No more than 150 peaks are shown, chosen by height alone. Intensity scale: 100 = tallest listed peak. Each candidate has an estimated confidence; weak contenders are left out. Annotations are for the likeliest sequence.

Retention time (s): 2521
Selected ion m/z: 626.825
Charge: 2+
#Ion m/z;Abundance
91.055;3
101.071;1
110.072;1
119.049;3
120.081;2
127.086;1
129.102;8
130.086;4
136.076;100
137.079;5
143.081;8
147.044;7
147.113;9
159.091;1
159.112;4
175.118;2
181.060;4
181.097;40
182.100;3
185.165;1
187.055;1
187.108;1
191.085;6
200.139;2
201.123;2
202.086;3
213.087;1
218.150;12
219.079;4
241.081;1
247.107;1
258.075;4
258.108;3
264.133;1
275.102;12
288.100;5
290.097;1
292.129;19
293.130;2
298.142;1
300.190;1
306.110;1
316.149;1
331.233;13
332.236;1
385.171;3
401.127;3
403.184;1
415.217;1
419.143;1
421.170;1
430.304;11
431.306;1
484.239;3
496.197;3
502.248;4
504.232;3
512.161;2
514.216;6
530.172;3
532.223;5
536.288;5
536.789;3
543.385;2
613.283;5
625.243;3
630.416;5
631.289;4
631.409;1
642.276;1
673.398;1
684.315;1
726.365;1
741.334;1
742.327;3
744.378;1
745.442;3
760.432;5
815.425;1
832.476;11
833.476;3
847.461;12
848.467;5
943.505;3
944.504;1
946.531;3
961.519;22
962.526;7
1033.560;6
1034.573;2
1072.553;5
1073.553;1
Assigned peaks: 147.11 [y1 +K]; 218.15 [y2 +A]; 331.23 [y3 +I]; 430.30 [y4 +V]; 543.39 [y5 +I]; 630.42 [y6 +S]; 745.44 [y7 +D]; 832.48 [y8 +S]; 961.52 [y9 +E]; 292.13 [b2 +YQ]; 421.17 [b3 +E]; 129.10 [y1-H2O]; 130.09 [y1-NH3]; 200.14 [y2-H2O]; 201.12 [y2-NH3]; 943.51 [y9-H2O]; 1072.55 [y10-NH3]; 536.29 [y10-H2O 2+]; 275.10 [b2-NH3]; 264.13 [a2]; 258.11 [QE internal]; 290.10 [SDS internal]; 300.19 [SIV internal]; 316.15 [DSI internal]; 403.18 [SDSI internal]; 415.22 [DSIV internal]; 419.14 [ESDS internal]; 101.07 [imm(Q)]; 136.08 [imm(Y)]; 137.08 [imm(Y) isotope]; 293.13 [b2 isotope]; 332.24 [y3 isotope]; 431.31 [y4 isotope]; 536.79 [y10-H2O 2+ isotope]; 833.48 [y8 isotope]; 944.50 [y9-H2O isotope]; 962.53 [y9 isotope]; 1073.55 [y10-NH3 isotope]
Best hit: YQESDSIVIAK (prob. 99%)
Modifications: none; Monoisotopic mass: 1251.6347 Da; Explained intensity: 60%; Cleavages seen: 9 of 10; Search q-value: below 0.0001; Protein match: Protein disulfide-isomerase (DPMN_032325, A0A9D4M3R1); Protein positions: 410-420; Taxon: Dreissena polymorpha; Precursor neutral mass: 1251.635 Da; Order not fixed by the main ion series: Y1-Q2
Likely interfering peptide: SMSVSSSVNVVR (2+), giving 175.12 [y1]; 219.08 [b2]; 306.11 [b3]; 673.40 [y6]; 760.43 [y7]; 847.46 [y8]; 946.53 [y9]; 1033.56 [y10]

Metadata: The sample under study is from Dreissena polymorpha. Digestion protease: trypsin. Acquisition was done on Q Exactive.